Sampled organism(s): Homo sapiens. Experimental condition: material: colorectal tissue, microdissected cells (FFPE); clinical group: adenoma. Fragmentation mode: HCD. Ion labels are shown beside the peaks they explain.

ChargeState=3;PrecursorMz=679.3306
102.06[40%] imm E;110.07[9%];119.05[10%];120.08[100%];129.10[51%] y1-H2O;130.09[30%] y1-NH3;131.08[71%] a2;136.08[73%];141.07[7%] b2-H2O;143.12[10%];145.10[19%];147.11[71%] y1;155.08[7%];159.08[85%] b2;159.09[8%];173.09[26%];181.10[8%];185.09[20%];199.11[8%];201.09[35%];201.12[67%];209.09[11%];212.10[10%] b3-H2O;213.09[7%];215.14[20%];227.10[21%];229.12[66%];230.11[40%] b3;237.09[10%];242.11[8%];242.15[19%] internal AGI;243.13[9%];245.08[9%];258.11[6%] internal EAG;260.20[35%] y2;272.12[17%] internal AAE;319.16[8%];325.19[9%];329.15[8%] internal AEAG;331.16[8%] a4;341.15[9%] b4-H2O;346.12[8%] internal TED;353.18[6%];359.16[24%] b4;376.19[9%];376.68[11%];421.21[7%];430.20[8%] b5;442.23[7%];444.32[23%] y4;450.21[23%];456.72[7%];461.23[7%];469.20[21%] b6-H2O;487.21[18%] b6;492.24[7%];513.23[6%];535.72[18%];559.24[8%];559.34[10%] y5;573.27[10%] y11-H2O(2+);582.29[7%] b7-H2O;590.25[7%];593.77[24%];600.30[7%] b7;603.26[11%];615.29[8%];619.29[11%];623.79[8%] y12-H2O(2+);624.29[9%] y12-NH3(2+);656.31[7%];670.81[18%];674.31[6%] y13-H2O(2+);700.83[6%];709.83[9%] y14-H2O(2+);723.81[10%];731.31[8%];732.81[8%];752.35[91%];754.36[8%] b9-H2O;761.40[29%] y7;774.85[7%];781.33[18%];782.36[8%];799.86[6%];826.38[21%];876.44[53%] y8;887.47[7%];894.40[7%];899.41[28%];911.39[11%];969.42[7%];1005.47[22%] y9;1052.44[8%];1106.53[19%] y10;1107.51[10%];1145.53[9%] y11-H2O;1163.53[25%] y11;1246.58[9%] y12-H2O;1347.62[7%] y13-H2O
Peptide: SAAEAGIATTGTEDSDDALLK
Assignment confidence: 99%
Molecular formula: C83H138N22O37 | Mass error: +5.2 ppm | Share of listed intensity explained: 45% | Bond coverage: 15 of 20 | Observed mass: 2034.970 Da